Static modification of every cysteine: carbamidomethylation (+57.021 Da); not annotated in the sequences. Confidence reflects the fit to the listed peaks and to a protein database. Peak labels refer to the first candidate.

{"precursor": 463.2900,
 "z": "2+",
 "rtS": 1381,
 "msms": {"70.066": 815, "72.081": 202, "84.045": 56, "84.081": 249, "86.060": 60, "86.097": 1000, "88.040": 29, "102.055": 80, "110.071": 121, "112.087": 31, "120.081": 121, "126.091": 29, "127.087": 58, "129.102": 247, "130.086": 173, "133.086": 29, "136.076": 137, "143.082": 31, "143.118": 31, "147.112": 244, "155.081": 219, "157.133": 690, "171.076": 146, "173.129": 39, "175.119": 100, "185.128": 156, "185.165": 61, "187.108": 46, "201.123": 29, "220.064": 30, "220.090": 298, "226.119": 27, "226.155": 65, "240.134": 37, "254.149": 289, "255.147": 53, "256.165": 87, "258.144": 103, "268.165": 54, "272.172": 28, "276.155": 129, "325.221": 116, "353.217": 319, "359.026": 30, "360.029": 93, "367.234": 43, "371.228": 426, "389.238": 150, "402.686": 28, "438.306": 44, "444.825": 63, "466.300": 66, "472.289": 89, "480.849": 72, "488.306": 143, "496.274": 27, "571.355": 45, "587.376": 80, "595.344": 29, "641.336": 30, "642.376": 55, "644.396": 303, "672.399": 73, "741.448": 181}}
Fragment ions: 70.066 (imm(P)) | 72.081 (imm(V)) | 84.045 (imm(E-H2O)) | 84.081 (imm(K-NH3)) | 86.097 (imm(L/I)) | 102.055 (imm(E)) | 127.087 (internal-PG-CO) | 129.102 (y1-H2O) | 130.086 (y1-NH3) | 147.112 (y1) | 155.081 (internal-PG) | 157.133 (a2) | 185.128 (b2) | 254.149 (internal-PGV) | 256.165 (internal-GVV) | 258.144 (y2-H2O) | 268.165 (internal-LPG) | 276.155 (y2) | 353.217 (internal-PGVV) | 367.234 (internal-LPGV) | 371.228 (y7 2+) | 389.238 (y3) | 466.300 (internal-PGVVI) | 488.306 (y4) | 587.376 (y5) | 595.344 (internal-PGVVIE) | 644.396 (y6) | 741.448 (y7)
Putative IDs:
1. ALPGVVIEK (very strong, 99%)
Mods: none; Chemical formula: C43H76N10O12; Error: +1.1 ppm; Bonds covered: 7 of 8; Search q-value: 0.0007; From protein: 60S ribosomal protein L6, putative (PF3D7_1323100, Q8IE85); Species: Plasmodium falciparum; Neutral mass: 924.565 Da

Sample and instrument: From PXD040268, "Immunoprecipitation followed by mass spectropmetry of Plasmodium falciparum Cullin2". The sample originates from Plasmodium falciparum 3D7. The sample: material: asexual blood-stage parasites (saponin-isolated); genotype: PfCullin-2-cDDHA knock-in (HA-tagged); treatment: bait PfCullin-2-HA; extract: anti-HA immunoprecipitate. Digest: trypsin. Fragment spectra were generated by HCD and measured on Q Exactive HF.